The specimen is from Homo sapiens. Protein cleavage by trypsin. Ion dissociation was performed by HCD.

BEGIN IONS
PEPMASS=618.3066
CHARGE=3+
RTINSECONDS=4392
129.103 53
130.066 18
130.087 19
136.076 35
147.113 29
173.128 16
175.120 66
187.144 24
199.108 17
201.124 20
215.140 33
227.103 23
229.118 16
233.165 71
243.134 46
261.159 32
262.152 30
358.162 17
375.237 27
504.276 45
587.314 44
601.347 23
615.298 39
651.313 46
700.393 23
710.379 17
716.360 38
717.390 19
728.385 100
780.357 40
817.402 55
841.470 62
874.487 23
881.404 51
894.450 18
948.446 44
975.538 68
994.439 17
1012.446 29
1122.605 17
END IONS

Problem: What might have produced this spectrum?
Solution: KEDLELIMTEM[Oxidation]EISR [0.99]

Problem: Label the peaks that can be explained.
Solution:
y1+ 175.120
y2+ 262.152
y3+ 375.237
y4+ 504.276
y5+ 651.313
y6+ 780.357
y7+ 881.404
y8+ 1012.446
b5+ 615.298
b6+ 728.385
b7+ 841.470
y5-CH4SO+ 587.314
y6-CH4SO+ 716.360
y7-CH4SO+ 817.402
y8-CH4SO+ 948.446
y8-H2O+ 994.439
b6-H2O+ 710.379
a6+ 700.393
int(IS-CO) 173.128
int(IS) 201.124
int(LE-CO) 215.140
int(DL) 229.118
int(LE) 243.134
int(EDL) 358.162

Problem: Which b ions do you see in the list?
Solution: b5, b6 and b7.

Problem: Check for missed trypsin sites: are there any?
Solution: Cleavage did not occur after K1; the total is 1.

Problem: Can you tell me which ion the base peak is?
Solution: The ion observed at m/z 728.385 is b6+. It represents the first 6 residues (KEDLEL), charge 1+.